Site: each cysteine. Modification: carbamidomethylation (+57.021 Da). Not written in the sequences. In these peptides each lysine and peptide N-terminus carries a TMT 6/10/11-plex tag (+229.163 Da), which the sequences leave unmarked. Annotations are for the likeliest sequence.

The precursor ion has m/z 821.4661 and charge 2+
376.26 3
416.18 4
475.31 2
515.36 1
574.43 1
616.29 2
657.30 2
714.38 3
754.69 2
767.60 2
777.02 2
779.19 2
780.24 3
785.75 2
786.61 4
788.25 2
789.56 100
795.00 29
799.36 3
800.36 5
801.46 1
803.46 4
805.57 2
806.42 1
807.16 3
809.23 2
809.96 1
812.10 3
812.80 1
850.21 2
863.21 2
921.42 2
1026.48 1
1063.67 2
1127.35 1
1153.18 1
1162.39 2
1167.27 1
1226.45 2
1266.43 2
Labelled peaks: b2 (416.18) | y1 (376.26) | y9 (1226.45) | b5 (779.19) | b10 (1266.43)
First choice: ADVTYAAM[Oxidation]VVK
Reliability: 0.90
Runners-up: none found
Intensity explained: 7%; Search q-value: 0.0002; From protein: Alpha-L-iduronidase (IDUA, P35475); Observed mass: 1640.918 Da; Order taken from the database: A1-D2, V3-Y5, A6-V10

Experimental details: The origin of the sample is Homo sapiens. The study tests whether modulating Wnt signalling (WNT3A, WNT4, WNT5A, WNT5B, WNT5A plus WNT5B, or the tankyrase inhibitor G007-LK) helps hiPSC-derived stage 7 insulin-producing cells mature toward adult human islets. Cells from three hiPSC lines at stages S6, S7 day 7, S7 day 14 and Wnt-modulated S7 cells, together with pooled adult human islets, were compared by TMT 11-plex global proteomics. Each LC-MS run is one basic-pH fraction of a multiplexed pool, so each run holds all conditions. Sample conditions: run type: fraction series; material: hiPSC-derived pancreatic endocrine cells and adult pancreatic islets (mixed in TMT pool); extract: basic pH reversed-phase peptide fraction. Digestion was done with trypsin. Precursors were fragmented using CID; instrument: Orbitrap Fusion. Fragment tolerance: 0.5 m/z.